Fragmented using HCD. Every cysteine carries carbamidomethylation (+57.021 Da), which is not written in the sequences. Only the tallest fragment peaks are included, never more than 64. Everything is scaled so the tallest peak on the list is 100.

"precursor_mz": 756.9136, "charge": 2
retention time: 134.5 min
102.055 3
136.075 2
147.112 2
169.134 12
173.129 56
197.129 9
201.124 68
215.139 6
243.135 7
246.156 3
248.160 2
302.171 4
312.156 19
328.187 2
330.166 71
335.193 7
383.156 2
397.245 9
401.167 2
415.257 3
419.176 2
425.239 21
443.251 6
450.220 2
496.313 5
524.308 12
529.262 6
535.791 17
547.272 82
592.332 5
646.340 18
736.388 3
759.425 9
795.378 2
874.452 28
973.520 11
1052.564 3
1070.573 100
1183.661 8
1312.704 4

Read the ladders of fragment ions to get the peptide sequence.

Precursor record: m/z 756.9136 | charge 2+ | neutral mass 1511.813 Da.

y series, C-terminal residue first, counted from water plus a proton (19.018):
y1 147.112: +128.094 = K
y2 248.160: +101.048 = T
y3 335.193: +87.033 = S
y4 450.220: +115.027 = D
y5 547.272: +97.052 = P
y6 646.340: +99.068 = V
y7 759.425: +113.085 = L/I
y8 874.452: +115.027 = D
y9 973.520: +99.068 = V
y10 1070.573: +97.053 = P
y11 1183.661: +113.088 = L/I
y12 1312.704: +129.043 = E
From the last y ion to the whole peptide (MH+): 200.12 = a gap that could be L/I + S, or T + V

b series | from N-terminus | start H+ (1.007):
b2 201.124: +200.117 = a gap that could be L/I + S, or T + V
b3 330.166: +129.042 = E
b4 443.251: +113.085 = L/I

The steps fix [200.117]ELPVDLVPDSTK, where a mass stands for residues that they leave open. Leu and Ile weigh the same, so both are written L.

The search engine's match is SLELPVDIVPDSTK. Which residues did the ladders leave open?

Gap 200.117 -> SL (200.116)
Total: 1511.808 Da calculated, 1511.813 Da from the precursor.

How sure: near certain
Explained peaks: 147.112 (y(1) +K), 248.160 (y(2) +T), 335.193 (y(3) +S), 450.220 (y(4) +D), 547.272 (y(5) +P), 646.340 (y(6) +V), 759.425 (y(7) +I), 874.452 (y(8) +D), 973.520 (y(9) +V), 1070.573 (y(10) +P), 535.791 (y(10)^2), 1183.661 (y(11) +L), 592.332 (y(11)^2), 1312.704 (y(12) +E), 201.124 (b(2) +SL), 330.166 (b(3) +E), 443.251 (b(4) +L), 529.262 (y(5)-H2O), 1052.564 (y(10)-H2O), 312.156 (b(3)-H2O), 425.239 (b(4)-H2O), 736.388 (b(7)-H2O), 173.129 (a(2)), 302.171 (a(3)), 415.257 (a(4)), 169.134 (internal PV-CO), 197.129 (internal PV), 215.139 (internal LE-CO), 243.135 (internal LE), 328.187 (internal VDI), 401.167 (internal PDST), 524.308 (internal PVDIV), 102.055 (E immonium)